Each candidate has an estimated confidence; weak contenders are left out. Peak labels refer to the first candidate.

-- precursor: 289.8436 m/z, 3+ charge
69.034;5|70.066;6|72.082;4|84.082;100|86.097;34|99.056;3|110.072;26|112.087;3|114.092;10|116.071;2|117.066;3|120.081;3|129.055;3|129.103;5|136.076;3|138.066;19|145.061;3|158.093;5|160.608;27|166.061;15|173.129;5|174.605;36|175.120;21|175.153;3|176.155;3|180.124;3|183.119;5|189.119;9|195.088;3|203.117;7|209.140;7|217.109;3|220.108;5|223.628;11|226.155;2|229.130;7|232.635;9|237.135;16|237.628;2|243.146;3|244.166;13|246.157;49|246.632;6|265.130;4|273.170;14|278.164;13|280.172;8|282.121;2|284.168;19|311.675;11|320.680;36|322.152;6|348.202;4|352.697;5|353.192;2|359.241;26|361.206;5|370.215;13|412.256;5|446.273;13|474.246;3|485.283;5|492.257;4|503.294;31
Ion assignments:
* 175.120 = y1
* 246.157 = y2
* 359.241 = y3
* 180.124 = y3(2+)
* 446.273 = y4
* 503.294 = y5
* 320.680 = y6(2+)
* 370.215 = y7(2+)
* 183.119 = b3(2+)
* 158.093 = y1-NH3
* 229.130 = y2-NH3
* 485.283 = y5-H2O
* 243.146 = y5-H2O(2+)
* 311.675 = y6-H2O(2+)
* 361.206 = y7-H2O(2+)
* 348.202 = b3-NH3
* 174.605 = b3-NH3(2+)
* 203.117 = b4-NH3(2+)
* 492.257 = b5-NH3
* 246.632 = b5-NH3(2+)
* 284.168 = parent-NH3(3+)
* 117.066 = internal-GS-CO
* 145.061 = internal-GS
* 195.088 = internal-HG
* 209.140 = internal-VH-CO
* 237.135 = internal-VH
* 282.121 = internal-HGS
* 72.082 = Imm-V
* 84.082 = Imm-K-NH3
* 86.097 = Imm-L/I
* 110.072 = Imm-H
* 112.087 = Imm-R-NH3
Interpretation: KVHGSLAR (confidence 99%)
Modified residues: none; Elemental formula: C37H66N14O10; Species: Homo sapiens; Peptide ends: one end was not made by the enzyme

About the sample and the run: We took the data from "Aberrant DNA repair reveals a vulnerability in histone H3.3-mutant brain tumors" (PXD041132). Sample source (organism): Homo sapiens. The study asks how pediatric glioma histone H3.3 mutations (K27M, G34R, G34V) affect histone modifications alongside aberrant DNA repair. U2OS cells expressing SNAP-tagged wild-type or mutant H3.3 were extracted, and histone bands were profiled for post-translational modifications by label-free LC-MS/MS, with solvent blanks included. Sample details: strain: U2OS; material: cells (histone gel bands from total extract). Proteolysis was carried out with trypsin. MS instrument: Q Exactive HF | fragmentation: HCD.